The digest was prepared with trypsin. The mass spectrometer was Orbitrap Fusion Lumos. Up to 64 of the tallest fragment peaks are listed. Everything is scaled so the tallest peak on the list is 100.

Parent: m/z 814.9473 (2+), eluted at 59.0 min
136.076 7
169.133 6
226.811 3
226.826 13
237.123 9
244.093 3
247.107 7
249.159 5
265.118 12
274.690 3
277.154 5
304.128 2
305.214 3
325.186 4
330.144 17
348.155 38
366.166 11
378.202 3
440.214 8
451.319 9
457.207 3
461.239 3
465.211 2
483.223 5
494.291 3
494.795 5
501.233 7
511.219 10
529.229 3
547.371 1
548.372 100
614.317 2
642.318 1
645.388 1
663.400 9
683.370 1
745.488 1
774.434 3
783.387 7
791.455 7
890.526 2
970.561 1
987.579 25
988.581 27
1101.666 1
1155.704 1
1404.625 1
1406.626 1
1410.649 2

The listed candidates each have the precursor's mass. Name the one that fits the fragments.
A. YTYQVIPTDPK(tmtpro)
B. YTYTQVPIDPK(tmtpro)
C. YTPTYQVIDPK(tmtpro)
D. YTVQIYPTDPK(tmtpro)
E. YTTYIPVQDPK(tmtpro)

YTTYIPVQDPK(tmtpro), option E. Matched b and y ions per candidate: 4 for A, 5 for B, 4 for C, 4 for D and 11 for E.

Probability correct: 99%
Marked peaks:
ion	m/z
imm(Y)	136.076
a2	237.123
internal-QD	244.093
b2-H2O	247.107
internal-YI-CO	249.159
b2	265.118
internal-YI	277.154
cleaved tag	305.214
internal-PVQ	325.186
b3-H2O	348.155
b3	366.166
internal-TYI	378.202
internal-PVQD	440.214
y1	451.319
y6^2+	494.291
a4	501.233
b4-H2O	511.219
b4	529.229
y2	548.372
a5	614.317
b5	642.318
y3-H2O	645.388
y3	663.400
y4-NH3	774.434
y4	791.455
y5	890.526
y6-NH3	970.561
y6	987.579
y6 iso1	988.581